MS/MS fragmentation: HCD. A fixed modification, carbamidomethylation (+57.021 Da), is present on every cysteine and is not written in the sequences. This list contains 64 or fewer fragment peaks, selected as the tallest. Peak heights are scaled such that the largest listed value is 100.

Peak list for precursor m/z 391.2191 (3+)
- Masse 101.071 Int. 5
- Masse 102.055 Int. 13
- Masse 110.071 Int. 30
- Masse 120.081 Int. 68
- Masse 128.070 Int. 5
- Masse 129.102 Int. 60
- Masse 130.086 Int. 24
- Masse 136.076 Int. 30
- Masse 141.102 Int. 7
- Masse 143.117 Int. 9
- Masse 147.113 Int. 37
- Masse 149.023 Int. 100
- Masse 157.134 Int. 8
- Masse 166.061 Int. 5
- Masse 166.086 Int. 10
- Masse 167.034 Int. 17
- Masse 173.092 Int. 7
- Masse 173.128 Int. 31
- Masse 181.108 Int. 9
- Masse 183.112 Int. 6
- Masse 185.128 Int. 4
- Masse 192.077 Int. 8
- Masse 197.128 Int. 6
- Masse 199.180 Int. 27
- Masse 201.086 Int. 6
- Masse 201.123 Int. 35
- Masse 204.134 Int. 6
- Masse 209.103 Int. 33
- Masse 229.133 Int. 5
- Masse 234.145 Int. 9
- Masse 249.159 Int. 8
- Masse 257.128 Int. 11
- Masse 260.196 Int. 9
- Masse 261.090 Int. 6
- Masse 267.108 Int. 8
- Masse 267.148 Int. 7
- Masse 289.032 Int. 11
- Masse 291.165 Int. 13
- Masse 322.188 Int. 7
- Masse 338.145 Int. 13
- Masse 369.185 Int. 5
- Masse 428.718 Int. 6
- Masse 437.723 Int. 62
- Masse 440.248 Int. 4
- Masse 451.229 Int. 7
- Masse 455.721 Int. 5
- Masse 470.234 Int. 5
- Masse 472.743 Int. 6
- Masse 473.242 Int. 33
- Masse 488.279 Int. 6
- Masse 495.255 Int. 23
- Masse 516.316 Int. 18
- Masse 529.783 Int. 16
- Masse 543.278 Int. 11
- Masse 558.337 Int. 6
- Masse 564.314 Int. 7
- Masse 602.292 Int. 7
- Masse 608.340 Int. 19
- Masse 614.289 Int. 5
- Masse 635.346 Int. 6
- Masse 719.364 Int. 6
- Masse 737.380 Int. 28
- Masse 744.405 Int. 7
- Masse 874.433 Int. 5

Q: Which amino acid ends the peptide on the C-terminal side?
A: Lysine, symbol K.

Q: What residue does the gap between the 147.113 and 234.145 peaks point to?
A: Gap 87.032: serine (S), residue mass 87.032.

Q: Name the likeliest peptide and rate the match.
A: LLAHEIGFGSK (confidence 99%)

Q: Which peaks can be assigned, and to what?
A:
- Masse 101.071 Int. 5 none
- Masse 102.055 Int. 13 imm. E
- Masse 110.071 Int. 30 imm. H
- Masse 120.081 Int. 68 imm. F
- Masse 128.070 Int. 5 none
- Masse 129.102 Int. 60 y1-H2O
- Masse 130.086 Int. 24 y1-NH3
- Masse 136.076 Int. 30 none
- Masse 141.102 Int. 7 none
- Masse 143.117 Int. 9 none
- Masse 147.113 Int. 37 y1
- Masse 149.023 Int. 100 none
- Masse 157.134 Int. 8 int(LA-CO)
- Masse 166.061 Int. 5 none
- Masse 166.086 Int. 10 none
- Masse 167.034 Int. 17 none
- Masse 173.092 Int. 7 none
- Masse 173.128 Int. 31 none
- Masse 181.108 Int. 9 int(AH-CO)
- Masse 183.112 Int. 6 none
- Masse 185.128 Int. 4 int(LA)
- Masse 192.077 Int. 8 none
- Masse 197.128 Int. 6 none
- Masse 199.180 Int. 27 a2
- Masse 201.086 Int. 6 none
- Masse 201.123 Int. 35 none
- Masse 204.134 Int. 6 none
- Masse 209.103 Int. 33 int(AH)
- Masse 229.133 Int. 5 none
- Masse 234.145 Int. 9 y2
- Masse 249.159 Int. 8 none
- Masse 257.128 Int. 11 none
- Masse 260.196 Int. 9 none
- Masse 261.090 Int. 6 none
- Masse 267.108 Int. 8 int(HE)
- Masse 267.148 Int. 7 none
- Masse 289.032 Int. 11 none
- Masse 291.165 Int. 13 y3
- Masse 322.188 Int. 7 int(LAH)
- Masse 338.145 Int. 13 int(AHE)
- Masse 369.185 Int. 5 none
- Masse 428.718 Int. 6 y8-H2O(2+)
- Masse 437.723 Int. 62 y8(2+)
- Masse 440.248 Int. 4 none
- Masse 451.229 Int. 7 int(LAHE)
- Masse 455.721 Int. 5 none
- Masse 470.234 Int. 5 none
- Masse 472.743 Int. 6 none
- Masse 473.242 Int. 33 y9(2+)
- Masse 488.279 Int. 6 none
- Masse 495.255 Int. 23 y5
- Masse 516.316 Int. 18 none
- Masse 529.783 Int. 16 y10(2+)
- Masse 543.278 Int. 11 none
- Masse 558.337 Int. 6 none
- Masse 564.314 Int. 7 b5
- Masse 602.292 Int. 7 none
- Masse 608.340 Int. 19 y6
- Masse 614.289 Int. 5 none
- Masse 635.346 Int. 6 none
- Masse 719.364 Int. 6 y7-H2O
- Masse 737.380 Int. 28 y7
- Masse 744.405 Int. 7 none
- Masse 874.433 Int. 5 y8

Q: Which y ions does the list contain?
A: y1, y2, y3, y5, y6, y7, y8, y9 and y10.

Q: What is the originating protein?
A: Parkinson disease protein 7 (PARK7, Q99497), residues 112 to 122.

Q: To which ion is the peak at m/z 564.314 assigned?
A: The ion observed at m/z 564.314 is b5. It represents the first 5 residues (LLAHE), charge 1+.

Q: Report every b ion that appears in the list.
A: b5.